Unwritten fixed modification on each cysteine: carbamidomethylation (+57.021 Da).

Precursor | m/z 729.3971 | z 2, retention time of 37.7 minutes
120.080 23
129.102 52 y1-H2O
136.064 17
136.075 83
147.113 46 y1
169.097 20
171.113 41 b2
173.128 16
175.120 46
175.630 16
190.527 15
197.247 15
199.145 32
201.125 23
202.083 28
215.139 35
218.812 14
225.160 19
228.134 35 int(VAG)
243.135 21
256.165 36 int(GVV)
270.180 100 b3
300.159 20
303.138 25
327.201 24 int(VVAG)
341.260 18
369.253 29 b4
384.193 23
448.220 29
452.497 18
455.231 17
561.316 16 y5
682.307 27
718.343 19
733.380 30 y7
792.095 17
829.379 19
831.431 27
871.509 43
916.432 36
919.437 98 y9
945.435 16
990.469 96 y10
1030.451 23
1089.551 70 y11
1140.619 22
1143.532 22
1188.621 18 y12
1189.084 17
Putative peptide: IGVVVAGEGDAETLK
Conf.: 99%
Modifications: none; Monoisotopic mass: 1456.7773 Da; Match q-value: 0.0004; Residues whose order the peaks leave open: I1-G2, G7-E8, G9-D10, A11-L14

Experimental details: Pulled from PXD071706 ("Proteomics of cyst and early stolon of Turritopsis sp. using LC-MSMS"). Conditions of this sample: organism: Turritopsis sp; material: early stolon; treatment: mechanical injury. Protein digestion was performed with trypsin. MS2 spectra: HCD, acquired on LTQ Orbitrap.